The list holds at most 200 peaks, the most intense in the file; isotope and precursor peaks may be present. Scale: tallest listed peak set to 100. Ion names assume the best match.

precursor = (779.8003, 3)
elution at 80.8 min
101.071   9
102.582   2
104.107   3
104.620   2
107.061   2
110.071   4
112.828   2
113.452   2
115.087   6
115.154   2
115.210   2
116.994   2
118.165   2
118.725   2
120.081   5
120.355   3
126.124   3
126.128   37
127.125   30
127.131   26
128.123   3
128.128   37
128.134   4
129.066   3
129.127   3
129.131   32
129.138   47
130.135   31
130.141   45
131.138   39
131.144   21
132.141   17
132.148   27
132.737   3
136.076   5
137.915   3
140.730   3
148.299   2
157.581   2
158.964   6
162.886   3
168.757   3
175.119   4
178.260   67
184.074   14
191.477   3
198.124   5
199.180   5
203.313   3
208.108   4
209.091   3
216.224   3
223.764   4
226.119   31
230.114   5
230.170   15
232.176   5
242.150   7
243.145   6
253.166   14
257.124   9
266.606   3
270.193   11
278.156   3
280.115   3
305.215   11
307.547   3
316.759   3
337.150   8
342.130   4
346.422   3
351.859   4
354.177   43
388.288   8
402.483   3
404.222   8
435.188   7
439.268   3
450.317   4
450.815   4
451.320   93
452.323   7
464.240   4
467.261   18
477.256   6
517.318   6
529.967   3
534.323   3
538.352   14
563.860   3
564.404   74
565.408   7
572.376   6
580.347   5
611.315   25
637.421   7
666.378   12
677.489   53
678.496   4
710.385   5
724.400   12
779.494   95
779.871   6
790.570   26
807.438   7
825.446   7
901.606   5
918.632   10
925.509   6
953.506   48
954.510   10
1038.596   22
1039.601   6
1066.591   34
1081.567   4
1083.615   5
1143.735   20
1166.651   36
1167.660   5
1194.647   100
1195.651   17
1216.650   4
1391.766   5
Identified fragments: {"451.320": "y1", "564.404": "y2", "677.489": "y3", "790.570": "y4", "918.632": "y5", "1143.735": "y7", "572.376": "y7++", "270.193": "b2", "611.315": "b5", "724.400": "b6", "825.446": "b7", "953.506": "b8", "477.256": "b8++", "1066.591": "b9", "1194.647": "b10", "710.385": "b12++", "901.606": "y5-NH3", "563.860": "y7-NH3++", "253.166": "b2-NH3", "175.119": "b3-H2O++", "807.438": "b7-H2O", "404.222": "b7-H2O++", "925.509": "a8", "1038.596": "a9", "1166.651": "a10", "198.124": "int. QP-CO", "226.119": "int. QP", "230.114": "int. TQ", "242.150": "int. QI", "257.124": "int. QQ", "342.130": "int. PED", "354.177": "int. QPQ", "467.261": "int. QIQP", "580.347": "int. PQQLL", "101.071": "Imm-Q", "305.215": "whole tag", "126.124": "reporter", "126.128": "reporter", "127.125": "reporter", "127.131": "reporter", "128.123": "reporter", "128.128": "reporter", "128.134": "reporter", "129.127": "reporter", "129.131": "reporter", "129.138": "reporter", "130.135": "reporter", "130.141": "reporter", "131.138": "reporter", "131.144": "reporter", "132.141": "reporter", "132.148": "reporter", "452.323": "y1 isotope", "565.408": "y2 isotope", "678.496": "y3 isotope", "954.510": "b8 isotope", "1039.601": "a9 isotope", "1167.660": "a10 isotope", "1195.651": "b10 isotope"}
Candidates, best first:
1. LRPEDITQIQPQQLLLK[+304.2071] [99%]
Intensity explained: 74%
Backbone bonds with an ion: 12 of 16
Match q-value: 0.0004
Protein's organism: Mus musculus
Observed mass: 2336.379 Da
Order not fixed by the main ion series: L1-R2, P3-D5, P11-Q12

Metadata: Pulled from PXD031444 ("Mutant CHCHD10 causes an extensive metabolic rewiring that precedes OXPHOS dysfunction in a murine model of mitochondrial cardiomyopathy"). Species: Mus musculus. Experimental condition: material: heart. Proteins were digested with trypsin. Which instrument and fragmentation? Orbitrap Fusion Lumos and HCD.